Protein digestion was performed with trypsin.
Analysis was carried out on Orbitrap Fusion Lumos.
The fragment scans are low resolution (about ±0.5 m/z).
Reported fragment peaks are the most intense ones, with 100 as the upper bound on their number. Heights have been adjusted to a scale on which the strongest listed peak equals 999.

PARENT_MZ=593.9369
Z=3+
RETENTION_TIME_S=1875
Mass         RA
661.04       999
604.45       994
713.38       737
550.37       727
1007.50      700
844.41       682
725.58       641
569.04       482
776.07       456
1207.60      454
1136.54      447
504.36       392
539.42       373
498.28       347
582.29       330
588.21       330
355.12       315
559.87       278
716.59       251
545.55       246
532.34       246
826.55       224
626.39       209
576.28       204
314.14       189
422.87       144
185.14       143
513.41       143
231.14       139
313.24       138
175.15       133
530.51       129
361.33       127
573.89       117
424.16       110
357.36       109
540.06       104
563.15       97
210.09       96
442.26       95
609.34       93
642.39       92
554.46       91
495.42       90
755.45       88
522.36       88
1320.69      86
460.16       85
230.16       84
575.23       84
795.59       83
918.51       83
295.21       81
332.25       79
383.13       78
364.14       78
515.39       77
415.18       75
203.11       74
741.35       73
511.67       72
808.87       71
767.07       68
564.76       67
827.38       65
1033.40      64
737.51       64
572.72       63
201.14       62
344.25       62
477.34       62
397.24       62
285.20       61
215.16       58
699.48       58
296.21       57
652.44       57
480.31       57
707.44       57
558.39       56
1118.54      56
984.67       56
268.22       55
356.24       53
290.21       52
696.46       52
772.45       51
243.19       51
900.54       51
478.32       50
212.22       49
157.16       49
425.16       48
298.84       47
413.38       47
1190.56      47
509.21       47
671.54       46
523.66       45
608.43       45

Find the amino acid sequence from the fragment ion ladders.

The neutral mass calculated from the precursor m/z 593.9369 and charge 3+ is 1778.789 Da.

y ions in order from the C-terminus, measured from water plus a proton (19.018):
y1 175.15: +156.13 = R
y2 290.21: +115.06 = D
y3 361.33: +71.12 = A
y4 498.28: +136.95 = H
y5 626.39: +128.11 = K/Q
y6 713.38: +86.99 = S
y7 844.41: +131.03 = M
y8 1007.50: +163.09 = Y
y9 1136.54: +129.04 = E
y10 1207.60: +71.06 = A
y11 1320.69: +113.09 = L/I
Between the last y ion and the whole peptide (MH+): 459.11 = a stretch that the mass alone does not identify

In the b series, reading runs from the N-terminus and begins at a proton (1.007):
b ion 230.16: +229.15 = a mass that would fit D + N, or K/Q + T
b ion 460.16: +230.00 = a mass that would fit D + D, or E + T, or M + V

These steps get as far as <gap 229.15><gap 230.00>LAEYMS(K/Q)HADR, leaving the gaps open. Any L could be I.

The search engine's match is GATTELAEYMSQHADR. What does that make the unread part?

GAT weighs 229.106, for the gap of 229.15.
TE weighs 230.090, for the gap of 230.00.
Total: 1778.789 Da calculated, 1778.789 Da from the precursor.

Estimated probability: 99%
Peak identities:
157.16  y1-H2O
175.15  y1
212.22  b3-H2O
230.16  b3
290.21  y2
313.24  b4-H2O
344.25  y3-NH3
357.36  y6^2+
361.33  y3
422.87  y7^2+
442.26  b5-H2O
460.16  b5
480.31  y4-H2O
495.42  y8-H2O^2+
498.28  y4
504.36  y8^2+
559.87  y9-H2O^2+
569.04  y9^2+
575.23  y15^3+
588.21  prec-H2O^3+
604.45  y10^2+
608.43  y5-H2O
609.34  y5-NH3
626.39  y5
661.04  y11^2+
713.38  y6
716.59  y12-H2O^2+
725.58  y12^2+
755.45  b8-H2O
776.07  y13^2+
826.55  y14^2+
844.41  y7
918.51  b9-H2O
1007.50  y8
1118.54  y9-H2O
1136.54  y9
1190.56  y10-NH3
1207.60  y10
1320.69  y11